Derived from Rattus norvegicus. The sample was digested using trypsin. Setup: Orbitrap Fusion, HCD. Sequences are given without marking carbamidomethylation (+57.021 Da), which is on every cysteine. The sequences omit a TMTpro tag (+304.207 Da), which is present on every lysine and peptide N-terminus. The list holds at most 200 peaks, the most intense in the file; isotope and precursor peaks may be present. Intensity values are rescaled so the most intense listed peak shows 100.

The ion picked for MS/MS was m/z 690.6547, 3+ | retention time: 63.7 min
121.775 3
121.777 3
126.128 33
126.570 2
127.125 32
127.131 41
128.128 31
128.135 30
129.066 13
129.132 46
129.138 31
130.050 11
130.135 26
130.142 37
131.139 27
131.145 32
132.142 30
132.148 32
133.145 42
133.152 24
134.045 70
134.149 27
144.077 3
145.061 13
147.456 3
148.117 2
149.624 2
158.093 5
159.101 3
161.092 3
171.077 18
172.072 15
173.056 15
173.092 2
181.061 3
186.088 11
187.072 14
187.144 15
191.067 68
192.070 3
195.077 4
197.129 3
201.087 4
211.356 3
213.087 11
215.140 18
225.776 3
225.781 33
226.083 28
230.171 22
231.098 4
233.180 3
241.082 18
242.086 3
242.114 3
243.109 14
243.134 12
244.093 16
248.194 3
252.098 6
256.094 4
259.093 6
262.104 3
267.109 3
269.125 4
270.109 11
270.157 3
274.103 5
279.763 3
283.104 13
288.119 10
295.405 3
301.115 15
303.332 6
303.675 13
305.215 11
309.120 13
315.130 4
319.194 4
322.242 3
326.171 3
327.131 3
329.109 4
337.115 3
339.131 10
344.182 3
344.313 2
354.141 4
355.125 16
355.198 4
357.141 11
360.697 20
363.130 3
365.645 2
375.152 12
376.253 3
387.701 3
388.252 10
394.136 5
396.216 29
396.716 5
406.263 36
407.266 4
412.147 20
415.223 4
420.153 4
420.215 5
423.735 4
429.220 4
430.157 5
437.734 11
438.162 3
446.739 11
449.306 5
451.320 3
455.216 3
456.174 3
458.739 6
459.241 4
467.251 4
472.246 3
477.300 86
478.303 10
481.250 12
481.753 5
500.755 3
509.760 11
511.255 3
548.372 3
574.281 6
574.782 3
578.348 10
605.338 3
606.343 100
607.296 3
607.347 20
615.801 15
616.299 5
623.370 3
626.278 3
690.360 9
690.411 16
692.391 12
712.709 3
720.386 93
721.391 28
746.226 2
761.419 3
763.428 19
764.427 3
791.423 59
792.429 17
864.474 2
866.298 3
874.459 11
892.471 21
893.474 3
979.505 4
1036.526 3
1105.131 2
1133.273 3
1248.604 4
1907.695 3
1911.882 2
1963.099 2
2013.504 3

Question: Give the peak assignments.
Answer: 191.067 y2 +GD, 262.104 y3 +A, 406.263 b1 +T, 477.300 b2 +A, 606.343 b3 +E, 720.386 b4 +N, 791.423 b5 +A, 892.471 b6 +T, 979.505 b7 +S, 1036.526 b8 +G, 173.056 y2-H2O, 244.093 y3-H2O, 301.115 y4-H2O, 874.459 b6-H2O, 1248.604 b10-H2O, 449.306 a2, 578.348 a3, 692.391 a4, 763.428 a5, 864.474 a6, 129.066 int(GA), 144.077 int(NG-CO), 145.061 int(SG), 158.093 int(NA-CO), 172.072 int(NG), 173.092 int(AT), 186.088 int(NA), 187.072 int(GE), 187.144 int(TL-CO), 197.129 int(TL-H2O), 201.087 int(AE), 213.087 int(ET-H2O), 215.140 int(TL), 231.098 int(ET), 241.082 int(EE-H2O), 243.109 int(NGA), 243.134 int(LE), 256.094 int(SGE-H2O), 259.093 int(EE), 270.109 int(GET-H2O), 274.103 int(SGE), 288.119 int(GET), 315.130 int(AEN), 326.171 int(ETL-H2O), 344.182 int(ETL), 375.152 int(TSGE), 430.157 int(EENG), 305.215 tag ion, 126.128 tag reporter, 127.125 tag reporter, 127.131 tag reporter, 128.128 tag reporter, 128.135 tag reporter, 129.132 tag reporter, 129.138 tag reporter, 130.135 tag reporter, 130.142 tag reporter, 131.139 tag reporter, 131.145 tag reporter, 132.142 tag reporter, 132.148 tag reporter, 133.145 tag reporter, 133.152 tag reporter, 134.149 tag reporter, 192.070 y2 13C, 242.086 int(EE-H2O) 13C, 407.266 b1 13C, 478.303 b2 13C, 607.347 b3 13C, 721.391 b4 13C, 764.427 a5 13C, 792.429 b5 13C, 893.474 b6 13C

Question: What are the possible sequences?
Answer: TAENATSGETLEENGAGD
Posterior probability: 99%

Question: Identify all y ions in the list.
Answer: y2 and y3.

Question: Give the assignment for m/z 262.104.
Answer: Assignment for m/z 262.104: y3, i.e. the last 3 residues (AGD), charge 1+.

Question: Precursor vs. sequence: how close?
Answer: The calculated m/z equals 690.6525; accordingly, the error equals +3.2 ppm.

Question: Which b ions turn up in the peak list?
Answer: b1, b2, b3, b4, b5, b6, b7 and b8.